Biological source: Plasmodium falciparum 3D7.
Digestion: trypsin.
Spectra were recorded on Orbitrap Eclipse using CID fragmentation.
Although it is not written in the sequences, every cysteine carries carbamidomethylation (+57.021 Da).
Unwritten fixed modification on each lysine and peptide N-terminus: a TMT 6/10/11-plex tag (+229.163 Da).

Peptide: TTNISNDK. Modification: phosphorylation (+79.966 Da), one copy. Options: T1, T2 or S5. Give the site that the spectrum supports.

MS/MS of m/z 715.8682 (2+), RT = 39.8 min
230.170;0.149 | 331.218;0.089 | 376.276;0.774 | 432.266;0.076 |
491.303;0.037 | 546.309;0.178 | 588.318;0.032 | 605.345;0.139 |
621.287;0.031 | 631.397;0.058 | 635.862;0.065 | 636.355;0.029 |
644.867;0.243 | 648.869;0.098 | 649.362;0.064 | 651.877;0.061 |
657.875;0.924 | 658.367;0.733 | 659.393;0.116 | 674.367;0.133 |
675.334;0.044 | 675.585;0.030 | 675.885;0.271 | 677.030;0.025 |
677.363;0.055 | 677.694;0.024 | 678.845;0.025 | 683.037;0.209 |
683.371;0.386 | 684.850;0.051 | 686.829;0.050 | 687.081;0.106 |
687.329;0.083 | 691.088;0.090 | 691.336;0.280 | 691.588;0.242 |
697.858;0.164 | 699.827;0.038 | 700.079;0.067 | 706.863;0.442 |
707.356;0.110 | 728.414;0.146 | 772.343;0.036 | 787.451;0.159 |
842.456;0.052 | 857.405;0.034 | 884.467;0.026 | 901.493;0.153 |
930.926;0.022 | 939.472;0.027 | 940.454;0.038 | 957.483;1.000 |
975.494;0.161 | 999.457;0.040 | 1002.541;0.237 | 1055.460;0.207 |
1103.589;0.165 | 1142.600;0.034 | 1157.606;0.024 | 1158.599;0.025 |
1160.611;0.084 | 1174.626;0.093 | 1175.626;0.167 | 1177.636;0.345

b2 at 432.266, b3 at 546.309 and b4 at 659.393 can be explained by S5 but not by T2. Ion(s) b1 at 331.218, b3 at 546.309 and b4 at 659.393: match for S5, no match for T1. The modification resides on S5; written in full, TTNIS(ph)NDK.

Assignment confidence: 0.99
Annotated peaks: [(957.483, "b7-H3PO4"), (376.276, "y1"), (706.863, "parent-H2O^2+"), (1002.541, "y7-H3PO4"), (1055.460, "b7"), (546.309, "b3"), (787.451, "y5-H3PO4"), (901.493, "y6-H3PO4"), (230.170, "intact tag"), (728.414, "b5-H3PO4"), (605.345, "y3"), (674.367, "y4-H3PO4"), (659.393, "b4"), (707.356, "parent-NH3^2+"), (331.218, "b1"), (432.266, "b2"), (631.397, "a4"), (842.456, "b6-H3PO4"), (491.303, "y2"), (772.343, "y4"), (588.318, "y3-NH3")]